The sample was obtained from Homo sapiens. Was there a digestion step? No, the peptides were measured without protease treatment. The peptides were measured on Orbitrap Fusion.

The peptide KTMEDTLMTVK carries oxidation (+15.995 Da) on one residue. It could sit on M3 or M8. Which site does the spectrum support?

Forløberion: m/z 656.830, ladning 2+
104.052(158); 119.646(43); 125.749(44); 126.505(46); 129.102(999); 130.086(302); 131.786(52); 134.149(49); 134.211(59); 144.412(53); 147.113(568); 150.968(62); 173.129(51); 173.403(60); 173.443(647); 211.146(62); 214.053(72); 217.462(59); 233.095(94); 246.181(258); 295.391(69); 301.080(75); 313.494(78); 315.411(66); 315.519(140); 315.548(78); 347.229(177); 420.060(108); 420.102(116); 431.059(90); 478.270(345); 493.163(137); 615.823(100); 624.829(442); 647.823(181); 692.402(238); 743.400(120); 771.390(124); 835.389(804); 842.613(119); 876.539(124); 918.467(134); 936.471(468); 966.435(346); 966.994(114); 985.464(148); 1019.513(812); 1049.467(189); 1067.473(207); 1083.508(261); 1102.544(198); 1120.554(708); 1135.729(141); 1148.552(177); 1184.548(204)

The residue carrying it is M3: KTM[Oxidation]EDTLMTVK. The ion evidence from y4+ at 478.270, b7+ at 835.389 and y8+ at 936.471 matches a modified M3 and not a modification on M8.

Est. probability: 99%
Fragment matches: 129.10: y1-H2O+; 1019.51: y9-CH4SO+; 835.39: b7+; 1120.55: y10-CH4SO+; 147.11: y1+; 936.47: y8+; 624.83: precursor-CH4SO++; 966.44: b8+; 478.27: y4+; 130.09: y1-NH3+; 1083.51: y9+; 246.18: y2+; 692.40: y6+; 1067.47: b9+; 1184.55: y10+; 1102.54: b10-CH4SO+; 1049.47: b9-H2O+; 647.82: precursor-H2O++; 347.23: y3+; 104.05: Imm-M; 493.16: int. TM[Oxidation]ED; 918.47: y8-H2O+; 771.39: b7-CH4SO+; 233.10: int. MT